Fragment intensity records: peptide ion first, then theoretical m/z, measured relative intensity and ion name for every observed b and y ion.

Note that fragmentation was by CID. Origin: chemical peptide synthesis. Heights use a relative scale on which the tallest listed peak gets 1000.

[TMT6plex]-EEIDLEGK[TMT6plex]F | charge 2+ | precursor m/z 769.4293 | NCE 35
359.213[140] b_1
488.255[320] b_2
523.344[50] y_2
580.366[470] y_3
601.339[170] b_3
686.890[580] b_8(2+)
709.408[180] y_4
716.366[1000] b_4
822.492[800] y_5
829.450[140] b_5
937.519[270] y_6
958.493[360] b_6
1015.515[50] b_7
1050.603[230] y_7
1179.646[150] y_8

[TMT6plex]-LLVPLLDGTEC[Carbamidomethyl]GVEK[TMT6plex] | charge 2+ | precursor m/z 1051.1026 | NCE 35
343.254[160] b_1
376.276[50] y_1
456.338[430] b_2
505.318[60] y_2
554.779[30] y_8(2+)
555.407[720] b_3
604.387[20] y_3
661.408[50] y_4
765.544[80] b_5
773.903[60] y_12(2+)
821.439[110] y_5
823.437[30] y_13(2+)
878.628[100] b_6
879.979[50] y_14(2+)
950.481[40] y_6
993.655[440] b_7
1108.551[670] y_8
1151.724[20] b_9
1223.578[160] y_9
1280.766[40] b_10
1336.662[80] y_10
1449.746[10] y_11
1546.798[1000] y_12
1596.887[20] b_13
1645.867[90] y_13
1725.929[50] b_14
1758.951[60] y_14

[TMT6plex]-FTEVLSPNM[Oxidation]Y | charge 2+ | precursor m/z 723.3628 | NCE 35
329.117[40] y_2
443.159[30] y_3
540.212[800] y_4
607.329[50] b_3
627.244[850] y_5
706.397[190] b_4
740.328[120] y_6
819.481[1000] b_5
839.397[40] y_7
906.513[970] b_6
1117.609[50] b_8

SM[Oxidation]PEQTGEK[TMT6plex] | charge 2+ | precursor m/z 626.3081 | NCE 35
235.075[40] b_2
376.276[40] y_1
505.318[20] y_2
509.274[1000] y_7(2+)
562.340[90] y_3
582.792[20] y_8(2+)
589.229[20] b_5
663.387[80] y_4
690.276[30] b_6
791.446[30] y_5
876.340[20] b_8
1017.541[150] y_7

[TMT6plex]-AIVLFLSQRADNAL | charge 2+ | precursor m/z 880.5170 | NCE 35
301.207[110] b_1
414.291[200] b_2
513.360[250] b_3
567.799[10] y_10(2+)
624.341[20] y_11(2+)
626.444[270] b_4
629.398[100] b_9(2+)
659.347[60] y_6
664.916[30] b_10(2+)
673.875[90] y_12(2+)
722.430[1000] b_11(2+)
730.417[40] y_13(2+)
773.512[270] b_5
779.451[300] b_12(2+)
787.406[120] y_7
814.970[360] b_13(2+)
874.438[20] y_8
886.596[80] b_6
973.628[100] b_7
987.522[160] y_9
1101.687[30] b_8
1134.590[240] y_10
1247.674[240] y_11
1257.788[20] b_9
1328.825[20] b_10
1346.743[220] y_12
1443.852[10] b_11
1459.827[100] y_13

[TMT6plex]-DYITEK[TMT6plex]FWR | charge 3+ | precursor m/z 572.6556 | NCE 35
175.119[128] y_1
345.197[308] b_1
361.198[64] y_2
433.266[603] y_4(2+)
497.787[51] y_5(2+)
508.267[282] y_3
548.311[154] y_6(2+)
604.853[628] y_7(2+)
621.345[179] b_3
678.384[718] b_7(2+)
686.385[1000] y_8(2+)
722.392[64] b_4
771.424[487] b_8(2+)
851.435[179] b_5
865.525[26] y_4
1095.615[26] y_6

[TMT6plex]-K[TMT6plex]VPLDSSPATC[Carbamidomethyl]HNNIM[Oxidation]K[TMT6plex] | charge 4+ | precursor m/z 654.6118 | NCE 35
294.218[57] b_1(2+)
343.752[143] b_2(2+)
376.276[114] y_1
432.744[29] y_5(2+)
448.820[57] b_4(2+)
501.274[86] y_6(2+)
506.334[829] b_5(2+)
523.311[286] y_2
549.850[57] b_6(2+)
573.938[57] y_13(3+)
584.655[229] b_12(3+)
593.366[143] b_7(2+)
622.670[1000] b_13(3+)
631.813[57] y_8(2+)
636.395[143] y_3
641.892[57] b_8(2+)
643.984[57] y_15(3+)
660.684[400] b_14(3+)
677.411[114] b_9(2+)
686.497[114] b_2
698.379[600] b_15(3+)
715.858[86] y_10(2+)
727.935[114] b_10(2+)
747.390[57] b_16(3+)
750.438[143] y_4
802.890[114] y_12(2+)
807.950[229] b_11(2+)
864.481[86] y_5
876.479[114] b_12(2+)
933.501[57] b_13(2+)
965.472[86] y_15(2+)